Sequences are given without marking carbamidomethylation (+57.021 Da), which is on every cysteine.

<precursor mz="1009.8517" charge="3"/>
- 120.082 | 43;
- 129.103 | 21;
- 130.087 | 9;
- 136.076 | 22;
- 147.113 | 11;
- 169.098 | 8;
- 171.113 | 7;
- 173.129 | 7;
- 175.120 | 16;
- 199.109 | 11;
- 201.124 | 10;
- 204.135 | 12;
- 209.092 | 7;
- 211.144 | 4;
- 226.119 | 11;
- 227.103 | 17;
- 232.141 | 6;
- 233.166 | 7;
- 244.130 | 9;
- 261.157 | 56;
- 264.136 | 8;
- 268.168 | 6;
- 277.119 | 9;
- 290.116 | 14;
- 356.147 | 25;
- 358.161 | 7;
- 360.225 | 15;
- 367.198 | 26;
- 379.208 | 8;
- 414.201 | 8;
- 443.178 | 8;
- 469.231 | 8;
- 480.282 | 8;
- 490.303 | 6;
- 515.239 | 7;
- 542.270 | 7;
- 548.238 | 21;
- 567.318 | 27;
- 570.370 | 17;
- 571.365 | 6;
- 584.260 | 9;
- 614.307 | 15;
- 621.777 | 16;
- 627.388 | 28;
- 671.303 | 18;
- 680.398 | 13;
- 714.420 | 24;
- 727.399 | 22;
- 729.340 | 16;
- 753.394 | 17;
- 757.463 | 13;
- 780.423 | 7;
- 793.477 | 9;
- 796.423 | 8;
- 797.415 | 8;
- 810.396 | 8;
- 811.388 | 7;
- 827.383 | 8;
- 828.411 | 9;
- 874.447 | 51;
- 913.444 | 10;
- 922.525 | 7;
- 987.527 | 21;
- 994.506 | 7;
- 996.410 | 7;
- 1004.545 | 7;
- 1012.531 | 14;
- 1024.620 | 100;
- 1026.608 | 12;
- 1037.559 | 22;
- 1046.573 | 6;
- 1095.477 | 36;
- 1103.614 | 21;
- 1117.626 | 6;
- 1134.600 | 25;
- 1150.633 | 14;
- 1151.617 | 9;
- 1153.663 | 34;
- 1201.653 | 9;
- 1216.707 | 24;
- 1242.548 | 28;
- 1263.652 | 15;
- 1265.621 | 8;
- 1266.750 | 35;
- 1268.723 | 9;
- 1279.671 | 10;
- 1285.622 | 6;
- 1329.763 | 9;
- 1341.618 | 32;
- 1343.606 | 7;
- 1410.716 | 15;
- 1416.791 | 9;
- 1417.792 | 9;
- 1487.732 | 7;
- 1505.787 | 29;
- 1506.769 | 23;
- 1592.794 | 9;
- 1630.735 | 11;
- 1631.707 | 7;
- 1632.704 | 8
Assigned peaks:
| m/z | ion |
|---|---|
| 175.12 | y1 |
| 757.46 | y7 |
| 1024.62 | y10 |
| 1153.66 | y11 |
| 1266.75 | y12 |
| 996.41 | b9 |
| 1095.48 | b10 |
| 548.24 | b10 2+ |
| 1242.55 | b11 |
| 621.78 | b11 2+ |
| 1341.62 | b12 |
| 1630.74 | b15-H2O |
| 1631.71 | b15-NH3 |
| 268.17 | internal PAV |
| 120.08 | immonium F |
| 136.08 | immonium Y |
| 1632.70 | b15-NH3 iso1 |
Likeliest peptide: [Acetyl]-TSSDPQSHNVFVYGSILEPAVAAVILDR, 0.90
Mods: acetylation on the N-terminus; Molecular formula: C135H211N35O44; Error: -0.5 ppm; Observed mass: 3026.533 Da; Order not fixed by the main ion series: T1-N9, Y13-I16, P19-V21, A22-D27

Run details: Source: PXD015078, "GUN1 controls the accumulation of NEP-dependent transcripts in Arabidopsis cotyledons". Species: Arabidopsis thaliana. Digest: trypsin. Spectra were acquired on Q Exactive.